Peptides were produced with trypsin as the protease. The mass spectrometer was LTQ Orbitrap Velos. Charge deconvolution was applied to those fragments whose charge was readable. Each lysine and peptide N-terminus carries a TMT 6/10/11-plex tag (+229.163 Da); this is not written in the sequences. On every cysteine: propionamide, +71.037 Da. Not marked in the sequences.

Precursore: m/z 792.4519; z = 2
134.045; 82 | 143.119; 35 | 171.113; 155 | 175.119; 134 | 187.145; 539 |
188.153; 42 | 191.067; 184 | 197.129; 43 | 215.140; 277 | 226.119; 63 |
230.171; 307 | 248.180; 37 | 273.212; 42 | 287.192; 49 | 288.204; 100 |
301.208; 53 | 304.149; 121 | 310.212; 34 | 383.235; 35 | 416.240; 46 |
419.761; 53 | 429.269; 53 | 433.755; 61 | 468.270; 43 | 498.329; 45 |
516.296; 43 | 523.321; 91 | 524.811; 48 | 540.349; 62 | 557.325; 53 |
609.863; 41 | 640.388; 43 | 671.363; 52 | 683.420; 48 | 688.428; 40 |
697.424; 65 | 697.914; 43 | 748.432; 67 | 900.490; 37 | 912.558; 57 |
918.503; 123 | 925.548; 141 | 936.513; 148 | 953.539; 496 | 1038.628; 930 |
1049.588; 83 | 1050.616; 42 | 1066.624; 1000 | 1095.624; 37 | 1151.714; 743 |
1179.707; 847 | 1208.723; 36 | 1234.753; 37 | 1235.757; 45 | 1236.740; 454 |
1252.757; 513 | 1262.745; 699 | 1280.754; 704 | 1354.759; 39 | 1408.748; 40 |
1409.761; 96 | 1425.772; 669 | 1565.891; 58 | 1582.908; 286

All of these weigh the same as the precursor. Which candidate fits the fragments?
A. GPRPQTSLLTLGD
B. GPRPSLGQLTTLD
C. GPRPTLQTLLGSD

Best fit: A

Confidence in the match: 99%
Assignments: y1 (134.045), internal LG-28 (143.119), internal LG (171.113), internal LT-28 (187.145), y2 (191.067), internal LT-18 (197.129), internal LT (215.140), internal PQ (226.119), whole tag (230.171), b1 (287.192), y3 (304.149), b6^2+ (433.755), b7-18^2+ (468.270), b3-17 (523.321), b8-18^2+ (524.811), b3 (540.349), b11^2+ (697.424), b5-17 (748.432), a7 (925.548), b7-17 (936.513), b7 (953.539), a8 (1038.628), b8-17 (1049.588), b8 (1066.624), a9 (1151.714), b9 (1179.707), a10 (1252.757), b10-18 (1262.745), b10 (1280.754)